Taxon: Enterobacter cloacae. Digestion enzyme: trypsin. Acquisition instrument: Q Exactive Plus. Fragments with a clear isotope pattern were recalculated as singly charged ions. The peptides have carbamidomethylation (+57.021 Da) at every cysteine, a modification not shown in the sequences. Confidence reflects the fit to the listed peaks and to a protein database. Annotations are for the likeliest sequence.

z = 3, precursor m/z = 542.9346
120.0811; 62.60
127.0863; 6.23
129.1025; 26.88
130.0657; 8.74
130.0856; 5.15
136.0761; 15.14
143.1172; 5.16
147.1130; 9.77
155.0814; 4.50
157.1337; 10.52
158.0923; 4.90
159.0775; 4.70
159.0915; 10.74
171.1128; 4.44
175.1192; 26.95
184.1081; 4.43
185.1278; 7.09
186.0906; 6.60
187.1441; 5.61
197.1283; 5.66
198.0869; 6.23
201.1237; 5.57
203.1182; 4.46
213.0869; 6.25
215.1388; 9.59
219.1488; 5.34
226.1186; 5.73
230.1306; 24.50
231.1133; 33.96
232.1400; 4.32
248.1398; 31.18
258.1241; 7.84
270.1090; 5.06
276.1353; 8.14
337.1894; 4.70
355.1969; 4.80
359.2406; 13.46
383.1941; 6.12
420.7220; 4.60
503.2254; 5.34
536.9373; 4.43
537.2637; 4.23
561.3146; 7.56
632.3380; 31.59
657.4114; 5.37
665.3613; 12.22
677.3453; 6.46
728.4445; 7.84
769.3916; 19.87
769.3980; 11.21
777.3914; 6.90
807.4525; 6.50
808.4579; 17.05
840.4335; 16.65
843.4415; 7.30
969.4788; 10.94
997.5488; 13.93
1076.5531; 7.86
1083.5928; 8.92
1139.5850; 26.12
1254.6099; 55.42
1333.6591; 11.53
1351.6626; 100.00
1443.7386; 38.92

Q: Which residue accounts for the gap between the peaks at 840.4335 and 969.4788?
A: The gap amounts to 129.0453; the matching residue is glutamate (E) at residue mass 129.0426.

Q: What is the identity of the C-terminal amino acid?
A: It is arginine (R).

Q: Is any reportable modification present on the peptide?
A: Yes, report deamidation on N4.

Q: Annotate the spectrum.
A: 175.1192 [y1], 359.2406 [y3], 632.3380 [y6], 769.3980 [y7], 840.4335 [y8], 420.7220 [y8^2], 969.4788 [y9], 1139.5850 [y11], 1254.6099 [y12], 1351.6626 [y13], 276.1353 [b2], 158.0923 [y1-NH3], 1333.6591 [y13-H2O], 258.1241 [b2-H2O], 248.1398 [a2], 536.9373 [prec-H2O^3], 537.2637 [prec-NH3^3], 143.1172 [int(GI-CO)], 157.1337 [int(AL-CO)], 159.0775 [int(GT)], 171.1128 [int(GI)], 185.1278 [int(AL)], 213.0869 [int(PN(+0.98))], 270.1090 [int(PN(+0.98)G)], 383.1941 [int(PN(+0.98)GI)], 120.0811 [immonium F]

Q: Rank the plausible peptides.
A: {"QFPN(+0.98)GIEAHGTDALR": "secure"}

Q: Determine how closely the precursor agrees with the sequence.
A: The theoretical value, m/z 542.9339, yields a relative error of +1.3 ppm.

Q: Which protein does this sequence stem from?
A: Valine--tRNA ligase (valS, A0AB37VKY5), residues 601 to 615.